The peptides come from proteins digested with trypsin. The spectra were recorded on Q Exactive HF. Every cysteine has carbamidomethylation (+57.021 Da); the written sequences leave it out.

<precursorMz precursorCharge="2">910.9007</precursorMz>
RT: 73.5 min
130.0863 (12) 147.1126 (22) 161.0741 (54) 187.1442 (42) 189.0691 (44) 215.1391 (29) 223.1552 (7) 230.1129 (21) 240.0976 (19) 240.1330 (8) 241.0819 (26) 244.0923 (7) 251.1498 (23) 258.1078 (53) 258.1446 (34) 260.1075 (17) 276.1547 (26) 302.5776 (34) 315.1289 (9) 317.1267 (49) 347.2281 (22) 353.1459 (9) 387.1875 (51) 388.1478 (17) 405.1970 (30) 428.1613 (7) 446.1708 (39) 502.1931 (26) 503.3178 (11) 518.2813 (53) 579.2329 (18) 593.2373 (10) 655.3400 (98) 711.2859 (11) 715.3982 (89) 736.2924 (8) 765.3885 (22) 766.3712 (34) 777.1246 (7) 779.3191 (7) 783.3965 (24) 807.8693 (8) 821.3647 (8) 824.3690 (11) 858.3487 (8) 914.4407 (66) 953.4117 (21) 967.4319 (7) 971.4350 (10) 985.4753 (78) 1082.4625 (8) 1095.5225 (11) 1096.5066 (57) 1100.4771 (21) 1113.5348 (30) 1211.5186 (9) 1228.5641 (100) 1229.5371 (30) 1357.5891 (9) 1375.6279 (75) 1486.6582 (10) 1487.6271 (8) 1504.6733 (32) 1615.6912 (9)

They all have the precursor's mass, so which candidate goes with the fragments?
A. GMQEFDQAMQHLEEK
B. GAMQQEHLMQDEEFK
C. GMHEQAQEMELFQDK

Answer: A
The matched b and y ions number 16 for A, 2 for B and 2 for C.

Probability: 99%
Fragment matches: 130.0863 y1-NH3, 147.1126 y1, 161.0741 a2, 189.0691 b2, 223.1552 internal-HL-CO, 230.1129 internal-QE-CO, 240.0976 internal-QE-H2O, 244.0923 internal-DQ, 251.1498 internal-HL, 258.1078 internal-QE, 258.1446 y2-H2O, 260.1075 internal-MQ, 276.1547 y2, 315.1289 internal-DQA, 317.1267 b3, 387.1875 y3-H2O, 405.1970 y3, 428.1613 b4-H2O, 446.1708 b4, 518.2813 y4, 593.2373 b5, 655.3400 y5, 765.3885 y6-H2O, 766.3712 y6-NH3, 783.3965 y6, 807.8693 y13-H2O++, 914.4407 y7, 985.4753 y8, 1095.5225 y9-H2O, 1096.5066 y9-NH3, 1113.5348 y9, 1228.5641 y10, 1375.6279 y11, 1486.6582 y12-H2O, 1504.6733 y12, 1615.6912 y13-NH3